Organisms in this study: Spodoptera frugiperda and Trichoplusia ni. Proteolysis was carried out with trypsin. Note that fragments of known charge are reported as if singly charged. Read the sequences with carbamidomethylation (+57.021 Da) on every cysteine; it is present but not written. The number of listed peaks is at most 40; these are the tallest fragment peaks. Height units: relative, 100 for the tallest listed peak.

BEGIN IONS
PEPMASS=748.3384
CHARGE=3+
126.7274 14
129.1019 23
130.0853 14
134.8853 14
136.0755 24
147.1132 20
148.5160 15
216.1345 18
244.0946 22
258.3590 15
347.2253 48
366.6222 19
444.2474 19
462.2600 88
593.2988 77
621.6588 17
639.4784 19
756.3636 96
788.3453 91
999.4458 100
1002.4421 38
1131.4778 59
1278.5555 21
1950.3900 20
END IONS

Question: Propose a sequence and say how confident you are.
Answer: {"SKQEAEDVDELDQYMN(+0.98)SLK": "98%"}

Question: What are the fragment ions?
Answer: 129.1019 = y1-H2O, 130.0853 = y1-NH3, 136.0755 = immonium Y, 147.1132 = y1, 216.1345 = b2, 244.0946 = int. DQ, 347.2253 = y3, 444.2474 = y4-H2O, 462.2600 = y4, 593.2988 = y5, 756.3636 = y6, 788.3453 = b7, 999.4458 = y8, 1002.4421 = b9, 1131.4778 = b10

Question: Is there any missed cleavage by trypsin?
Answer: Yes: after K2 (1 in all).

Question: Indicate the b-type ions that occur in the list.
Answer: b2, b7, b9 and b10.